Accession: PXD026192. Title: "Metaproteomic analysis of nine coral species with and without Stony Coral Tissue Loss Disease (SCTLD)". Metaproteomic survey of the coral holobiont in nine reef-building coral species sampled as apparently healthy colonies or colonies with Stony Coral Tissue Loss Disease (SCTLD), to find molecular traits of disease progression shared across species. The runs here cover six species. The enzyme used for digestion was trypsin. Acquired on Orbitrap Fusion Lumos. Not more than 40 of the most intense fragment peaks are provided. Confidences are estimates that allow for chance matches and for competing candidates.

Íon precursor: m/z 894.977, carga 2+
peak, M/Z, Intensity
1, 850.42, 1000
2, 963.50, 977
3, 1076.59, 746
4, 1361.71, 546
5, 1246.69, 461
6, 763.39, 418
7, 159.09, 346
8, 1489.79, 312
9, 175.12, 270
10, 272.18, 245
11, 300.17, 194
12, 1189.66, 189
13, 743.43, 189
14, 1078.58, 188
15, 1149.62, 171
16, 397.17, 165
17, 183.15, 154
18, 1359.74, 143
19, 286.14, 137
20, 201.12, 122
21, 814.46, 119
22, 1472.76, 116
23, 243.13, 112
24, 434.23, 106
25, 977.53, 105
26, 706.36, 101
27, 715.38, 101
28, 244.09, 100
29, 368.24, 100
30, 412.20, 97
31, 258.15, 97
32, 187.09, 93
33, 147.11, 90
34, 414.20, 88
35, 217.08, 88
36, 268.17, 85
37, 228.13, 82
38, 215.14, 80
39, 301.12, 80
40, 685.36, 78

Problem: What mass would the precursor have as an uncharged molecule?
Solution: It is 1787.939 Da, since (m/z − 1.00728) × 2 gives that value.

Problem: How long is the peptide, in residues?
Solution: Length: 16 residues.

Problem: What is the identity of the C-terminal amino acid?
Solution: Residue: arginine (R).

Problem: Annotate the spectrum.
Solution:
y1 +R	175.12
y6	706.36
y7 +G	763.39
y8 +S	850.42
y9 +L	963.50
y10 +L	1076.59
y11 +L	1189.66
y12 +G	1246.69
y13 +D	1361.71
y14 +Q	1489.79
b2 +LW	300.17
y14-NH3	1472.76
a2	272.18
int. LS	201.12
int. QD	244.09
int. LSG	258.15
int. DGL	286.14
int. QDG	301.12
int. QDGL	414.20
W immonium	159.09

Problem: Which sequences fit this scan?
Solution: LWQDGLLLSGAQNFAR (confidence 0.99)

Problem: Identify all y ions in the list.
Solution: y1, y6, y7, y8, y9, y10, y11, y12, y13 and y14.

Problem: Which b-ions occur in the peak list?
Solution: b2.